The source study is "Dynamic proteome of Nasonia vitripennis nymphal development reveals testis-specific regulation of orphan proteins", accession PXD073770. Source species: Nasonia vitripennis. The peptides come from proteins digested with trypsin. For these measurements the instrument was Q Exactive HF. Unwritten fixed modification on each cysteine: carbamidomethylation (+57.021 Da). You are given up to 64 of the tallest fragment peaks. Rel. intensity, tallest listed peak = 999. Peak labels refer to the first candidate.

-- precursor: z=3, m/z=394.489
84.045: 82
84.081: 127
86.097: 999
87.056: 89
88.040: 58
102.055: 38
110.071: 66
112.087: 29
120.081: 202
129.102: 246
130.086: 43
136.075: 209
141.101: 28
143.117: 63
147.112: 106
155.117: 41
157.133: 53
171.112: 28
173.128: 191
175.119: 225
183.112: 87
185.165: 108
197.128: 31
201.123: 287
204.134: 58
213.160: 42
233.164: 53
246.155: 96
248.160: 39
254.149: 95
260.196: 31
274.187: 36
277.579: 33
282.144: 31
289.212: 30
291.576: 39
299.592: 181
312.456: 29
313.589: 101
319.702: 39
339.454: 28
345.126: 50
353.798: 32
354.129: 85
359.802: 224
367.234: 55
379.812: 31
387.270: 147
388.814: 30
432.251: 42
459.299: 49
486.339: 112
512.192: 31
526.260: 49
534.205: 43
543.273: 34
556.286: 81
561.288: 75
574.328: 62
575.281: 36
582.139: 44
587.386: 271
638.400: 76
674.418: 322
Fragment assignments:
* 175.119 = y1
* 246.155 = y2
* 556.286 = y4
* 534.205 = y8(2+)
* 87.056 = a1
* 388.814 = precursor-17(3+)
* 84.045 = immonium Q-17
* 88.040 = immonium D
* 112.087 = immonium R-17
* 120.081 = immonium F
* 136.075 = immonium Y
Peptide candidates:
#1 NDQTEYFAR with a calcium ion in place of two protons (+37.947 Da) (unlocalised) | tentative
Precursor neutral mass: 1180.445 Da